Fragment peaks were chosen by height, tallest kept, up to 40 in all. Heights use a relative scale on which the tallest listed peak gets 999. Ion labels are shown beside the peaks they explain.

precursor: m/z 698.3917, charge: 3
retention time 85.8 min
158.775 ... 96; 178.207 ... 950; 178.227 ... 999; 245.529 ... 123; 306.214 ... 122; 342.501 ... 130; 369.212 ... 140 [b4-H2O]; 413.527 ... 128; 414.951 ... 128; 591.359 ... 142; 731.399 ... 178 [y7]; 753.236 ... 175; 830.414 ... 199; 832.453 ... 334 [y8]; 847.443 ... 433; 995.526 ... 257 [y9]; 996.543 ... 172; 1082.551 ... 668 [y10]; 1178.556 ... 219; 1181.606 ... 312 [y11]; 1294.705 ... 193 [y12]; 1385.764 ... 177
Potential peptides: {"VSSLLGK[GG]LVSYTNLTQGAK": "fairly confident, 90%"}
Chemical formula: C92H157N25O30 | Precursor error: +0.2 ppm | Matched intensity: 33% | Bond coverage: 6 of 18 | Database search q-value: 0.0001 | Protein's organism: Homo sapiens | Measured neutral mass: 2092.153 Da | Order taken from the database: V1-K7, N13-K19

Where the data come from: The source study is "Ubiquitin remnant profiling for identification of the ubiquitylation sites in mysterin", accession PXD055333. The origin of the sample is Homo sapiens. Experimental condition: strain: HEK293T; material: cells; genotype: mysterin RING finger and RZ finger mutant (H4014N/H4509A) overexpression; extract: K-ε-GG ubiquitin remnant peptide enrichment. The digest was prepared with trypsin. Fragmentation was carried out by HCD, with Orbitrap Fusion Lumos as the instrument.